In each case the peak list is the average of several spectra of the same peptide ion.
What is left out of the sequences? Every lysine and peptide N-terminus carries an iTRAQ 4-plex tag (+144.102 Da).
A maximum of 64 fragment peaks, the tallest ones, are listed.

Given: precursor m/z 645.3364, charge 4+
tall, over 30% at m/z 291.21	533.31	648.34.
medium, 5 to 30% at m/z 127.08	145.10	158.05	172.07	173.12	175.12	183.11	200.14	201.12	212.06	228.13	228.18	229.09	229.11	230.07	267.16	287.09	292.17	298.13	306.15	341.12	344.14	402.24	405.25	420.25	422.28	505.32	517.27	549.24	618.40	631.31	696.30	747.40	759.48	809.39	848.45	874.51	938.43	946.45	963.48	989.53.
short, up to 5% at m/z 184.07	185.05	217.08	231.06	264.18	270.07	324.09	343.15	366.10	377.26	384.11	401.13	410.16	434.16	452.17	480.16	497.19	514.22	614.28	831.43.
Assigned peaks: y1 +K (291.21), y2 +E (420.25), y4 +NN (648.34), y5 +V (747.40), y6 +T (848.45), y7 +D (963.48), b1 +F (292.17), b2 +I (405.25), b3 +Q (533.31), b5 +LL (759.48), b6 +D (874.51), b7 +D (989.53), y2-H2O (402.24), y3-NH3 (517.27), y4-NH3 (631.31), y6-NH3 (831.43), y7-NH3 (946.45), a1 (264.18), a2 (377.26), a3 (505.32), internal NG (172.07), internal TV-CO (173.12), internal TV-H2O (183.11), internal LN-CO (200.14), internal TV (201.12), internal DT (217.08), internal LN (228.13), internal NN (229.09), internal LD (229.11), internal DN (230.07), internal DD (231.06), internal NGD (287.09), internal DLN (343.15), internal LDD (344.14), internal NGDN (401.13), cleaved tag (145.10)
Proposed peptide: FIQLLDDLNGDNLDTVNNEK
Certainty: confident, 99%
Residues whose order the peaks leave open: L8-L13

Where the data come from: This sample is of Plasmodium falciparum origin. Fragmentation was done with HCD.